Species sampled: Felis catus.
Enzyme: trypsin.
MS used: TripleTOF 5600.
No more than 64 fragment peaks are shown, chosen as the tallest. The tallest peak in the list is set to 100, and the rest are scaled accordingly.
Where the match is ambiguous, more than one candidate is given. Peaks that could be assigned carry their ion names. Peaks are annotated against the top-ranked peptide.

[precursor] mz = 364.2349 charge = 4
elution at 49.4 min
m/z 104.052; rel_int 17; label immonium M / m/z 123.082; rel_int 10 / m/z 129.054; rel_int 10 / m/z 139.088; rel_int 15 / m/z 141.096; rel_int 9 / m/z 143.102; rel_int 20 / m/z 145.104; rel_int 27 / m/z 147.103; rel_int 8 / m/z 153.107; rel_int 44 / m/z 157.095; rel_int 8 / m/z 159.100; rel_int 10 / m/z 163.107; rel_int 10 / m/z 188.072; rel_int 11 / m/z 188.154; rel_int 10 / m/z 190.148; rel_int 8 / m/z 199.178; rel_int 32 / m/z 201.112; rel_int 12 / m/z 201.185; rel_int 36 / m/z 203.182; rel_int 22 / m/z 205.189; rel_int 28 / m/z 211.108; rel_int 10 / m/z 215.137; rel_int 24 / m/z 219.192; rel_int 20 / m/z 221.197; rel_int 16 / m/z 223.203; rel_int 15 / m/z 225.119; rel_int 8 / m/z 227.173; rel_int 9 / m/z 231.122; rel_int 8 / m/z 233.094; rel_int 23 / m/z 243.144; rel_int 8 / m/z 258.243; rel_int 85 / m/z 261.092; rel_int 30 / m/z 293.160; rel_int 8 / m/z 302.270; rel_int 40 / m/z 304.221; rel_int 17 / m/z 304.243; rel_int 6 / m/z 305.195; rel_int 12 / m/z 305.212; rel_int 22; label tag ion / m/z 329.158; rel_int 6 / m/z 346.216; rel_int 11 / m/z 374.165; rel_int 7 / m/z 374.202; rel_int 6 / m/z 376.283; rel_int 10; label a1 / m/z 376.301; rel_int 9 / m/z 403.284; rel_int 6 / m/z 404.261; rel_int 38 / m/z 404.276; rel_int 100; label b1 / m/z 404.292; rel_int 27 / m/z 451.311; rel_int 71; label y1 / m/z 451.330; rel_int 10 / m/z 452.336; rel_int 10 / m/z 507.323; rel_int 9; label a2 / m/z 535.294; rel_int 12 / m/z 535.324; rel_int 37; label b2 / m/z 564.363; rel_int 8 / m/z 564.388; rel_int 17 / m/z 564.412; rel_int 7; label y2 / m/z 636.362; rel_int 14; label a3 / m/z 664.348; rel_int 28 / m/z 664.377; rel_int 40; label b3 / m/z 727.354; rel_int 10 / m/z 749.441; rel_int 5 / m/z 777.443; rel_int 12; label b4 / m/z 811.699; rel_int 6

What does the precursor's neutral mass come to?
It is 1452.910 Da, since (m/z − 1.00728) × 4 gives that value.

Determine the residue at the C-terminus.
K = lysine.

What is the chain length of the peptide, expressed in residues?
Length: 7 residues.

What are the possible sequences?
(itraq8)-VMELLLK(itraq8)
Confidence in the match: 98%
Not ruled out: none close

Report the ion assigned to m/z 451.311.
The peak at m/z 451.311 is y1: the last residue (K), charge 1+.